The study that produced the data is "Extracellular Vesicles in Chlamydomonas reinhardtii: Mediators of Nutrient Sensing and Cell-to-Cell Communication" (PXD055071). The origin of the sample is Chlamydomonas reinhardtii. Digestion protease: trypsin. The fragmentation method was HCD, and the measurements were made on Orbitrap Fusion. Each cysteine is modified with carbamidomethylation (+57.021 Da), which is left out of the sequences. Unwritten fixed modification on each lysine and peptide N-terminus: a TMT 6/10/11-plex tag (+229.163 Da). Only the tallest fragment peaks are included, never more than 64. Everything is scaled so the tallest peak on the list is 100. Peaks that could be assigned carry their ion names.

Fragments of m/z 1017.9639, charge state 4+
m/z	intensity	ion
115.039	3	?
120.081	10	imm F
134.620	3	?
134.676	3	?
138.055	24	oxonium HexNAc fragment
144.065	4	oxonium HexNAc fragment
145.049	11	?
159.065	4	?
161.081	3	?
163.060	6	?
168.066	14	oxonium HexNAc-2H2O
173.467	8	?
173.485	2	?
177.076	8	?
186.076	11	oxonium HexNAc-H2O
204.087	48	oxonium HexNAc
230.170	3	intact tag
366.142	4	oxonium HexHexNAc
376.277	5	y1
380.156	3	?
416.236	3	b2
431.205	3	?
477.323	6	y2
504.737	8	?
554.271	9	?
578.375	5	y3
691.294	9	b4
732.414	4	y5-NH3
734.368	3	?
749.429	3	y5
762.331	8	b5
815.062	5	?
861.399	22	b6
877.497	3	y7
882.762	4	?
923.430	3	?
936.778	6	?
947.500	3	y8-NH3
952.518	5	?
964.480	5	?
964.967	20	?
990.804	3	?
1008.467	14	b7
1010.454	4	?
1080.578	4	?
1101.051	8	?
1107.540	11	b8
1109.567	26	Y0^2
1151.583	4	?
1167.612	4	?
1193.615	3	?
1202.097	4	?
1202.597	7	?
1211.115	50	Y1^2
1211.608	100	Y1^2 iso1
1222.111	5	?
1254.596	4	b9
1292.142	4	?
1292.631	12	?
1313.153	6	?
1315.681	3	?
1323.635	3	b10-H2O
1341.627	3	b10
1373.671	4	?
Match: ADCDAVFVFSGAGNTTK with an N-glycan of about 1851 Da, composition not settled [good, 90%]